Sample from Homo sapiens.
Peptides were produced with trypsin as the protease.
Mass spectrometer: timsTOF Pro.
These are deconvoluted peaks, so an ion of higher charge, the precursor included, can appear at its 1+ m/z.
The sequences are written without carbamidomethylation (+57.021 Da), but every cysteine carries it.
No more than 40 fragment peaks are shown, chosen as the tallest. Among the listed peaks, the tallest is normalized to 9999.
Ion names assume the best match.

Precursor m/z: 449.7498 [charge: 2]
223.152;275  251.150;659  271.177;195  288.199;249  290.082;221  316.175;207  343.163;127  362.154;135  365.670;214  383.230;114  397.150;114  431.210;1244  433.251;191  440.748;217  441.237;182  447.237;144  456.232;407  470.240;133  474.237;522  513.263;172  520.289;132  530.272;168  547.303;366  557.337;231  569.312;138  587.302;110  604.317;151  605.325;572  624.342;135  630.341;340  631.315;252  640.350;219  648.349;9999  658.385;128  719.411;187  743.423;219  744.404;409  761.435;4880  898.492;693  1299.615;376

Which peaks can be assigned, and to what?
  288.20 y(2)+
  547.30 y(4)+
  648.35 y(5)+
  761.44 y(6)+
  251.15 b(2)+
  271.18 y(2)-NH3+
  431.21 y(3)-NH3+
  530.27 y(4)-NH3+
  630.34 y(5)-H2O+
  631.32 y(5)-NH3+
  743.42 y(6)-H2O+
  744.40 y(6)-NH3+
  433.25 b(4)-H2O+
  223.15 a(2)+
  440.75 precursor-H2O++
  441.24 precursor-NH3++
  898.49 precursor+
  474.24 int LTVC

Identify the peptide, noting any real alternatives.
1) HLTVCIR, fairly high

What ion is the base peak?
Identity of m/z 648.349: y(5)+ - the last 5 residues (TVCIR), charge 1+.